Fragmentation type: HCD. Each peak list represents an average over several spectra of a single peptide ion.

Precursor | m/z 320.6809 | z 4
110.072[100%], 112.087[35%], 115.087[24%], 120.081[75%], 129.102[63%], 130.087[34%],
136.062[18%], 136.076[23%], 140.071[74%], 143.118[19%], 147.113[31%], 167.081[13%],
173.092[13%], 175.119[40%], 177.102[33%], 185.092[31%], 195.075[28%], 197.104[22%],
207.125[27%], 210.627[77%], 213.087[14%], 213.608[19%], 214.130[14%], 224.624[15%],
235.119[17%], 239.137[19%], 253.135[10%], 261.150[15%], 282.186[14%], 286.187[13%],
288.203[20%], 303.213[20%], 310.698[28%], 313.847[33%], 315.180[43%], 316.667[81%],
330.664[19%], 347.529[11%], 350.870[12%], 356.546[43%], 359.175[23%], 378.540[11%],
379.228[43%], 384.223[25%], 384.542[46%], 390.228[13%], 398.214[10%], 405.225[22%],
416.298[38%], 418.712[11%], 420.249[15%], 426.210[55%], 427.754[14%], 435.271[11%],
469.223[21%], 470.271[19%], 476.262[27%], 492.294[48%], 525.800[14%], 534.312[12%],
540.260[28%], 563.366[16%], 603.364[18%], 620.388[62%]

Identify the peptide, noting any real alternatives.
Q(-17.03)TGRPHGFLRK
P(correct): 0.99

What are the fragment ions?
147.113 = y1; 303.213 = y2; 416.298 = y3; 563.366 = y4; 282.186 = y4(2+); 620.388 = y5; 310.698 = y5(2+); 379.228 = y6(2+); 427.754 = y7(2+); 534.312 = y9(2+); 356.546 = y9(3+); 390.228 = y10(3+); 213.087 = b2; 426.210 = b4; 213.608 = b4(2+); 330.664 = b6(2+); 359.175 = b7(2+); 378.540 = b10(3+); 129.102 = y1-H2O; 130.087 = y1-NH3; 286.187 = y2-NH3; 603.364 = y5-NH3; 525.800 = y9-NH3(2+); 195.075 = b2-H2O; 185.092 = a2; 398.214 = a4; 207.125 = internal-PH-CO; 214.130 = internal-GR; 235.119 = internal-PH; 315.180 = internal-TGR; 110.072 = imm. H; 112.087 = imm. R-NH3; 120.081 = imm. F